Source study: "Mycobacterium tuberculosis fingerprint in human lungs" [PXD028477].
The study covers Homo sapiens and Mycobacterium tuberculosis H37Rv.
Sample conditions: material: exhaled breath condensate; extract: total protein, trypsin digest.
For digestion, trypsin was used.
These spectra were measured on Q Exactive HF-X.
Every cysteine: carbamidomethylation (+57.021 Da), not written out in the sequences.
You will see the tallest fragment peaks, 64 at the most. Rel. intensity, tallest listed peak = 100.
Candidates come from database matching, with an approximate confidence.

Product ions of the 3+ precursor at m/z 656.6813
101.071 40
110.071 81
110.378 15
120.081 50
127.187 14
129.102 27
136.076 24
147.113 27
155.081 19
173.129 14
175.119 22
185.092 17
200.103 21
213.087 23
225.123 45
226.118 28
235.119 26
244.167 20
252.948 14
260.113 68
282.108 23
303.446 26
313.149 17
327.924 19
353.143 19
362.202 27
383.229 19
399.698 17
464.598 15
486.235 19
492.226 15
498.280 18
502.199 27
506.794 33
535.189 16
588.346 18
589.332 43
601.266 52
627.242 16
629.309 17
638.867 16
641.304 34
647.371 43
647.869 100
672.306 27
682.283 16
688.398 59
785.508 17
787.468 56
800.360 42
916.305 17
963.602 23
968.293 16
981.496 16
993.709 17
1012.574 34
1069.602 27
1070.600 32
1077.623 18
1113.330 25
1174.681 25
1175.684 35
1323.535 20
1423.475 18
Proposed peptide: DPSAMVAQVGPQVVNINTK [confident]
Modified residues: none | Molecular formula: C84H142N24O28S | Monoisotopic mass: 1967.0146 Da | Precursor error: +3.8 ppm | Matched intensity: 38% | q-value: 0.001 | From protein: Serine protease, putative (MT0133, L7N4F0) | Species: Mycobacterium tuberculosis
Peak assignments: {"101.07": "Q immonium", "129.10": "y1-H2O", "147.11": "y1", "185.09": "a2", "213.09": "b2", "282.11": "b3-H2O", "353.14": "b4-H2O", "362.20": "y3", "486.24": "int(PSAMV)", "498.28": "y9-NH3++", "502.20": "b5", "506.79": "y9++", "589.33": "y5", "601.27": "b6", "672.31": "b7", "688.40": "y6", "787.47": "y7", "800.36": "b8", "1012.57": "y9", "1069.60": "y10", "1070.60": "y10 isotope"}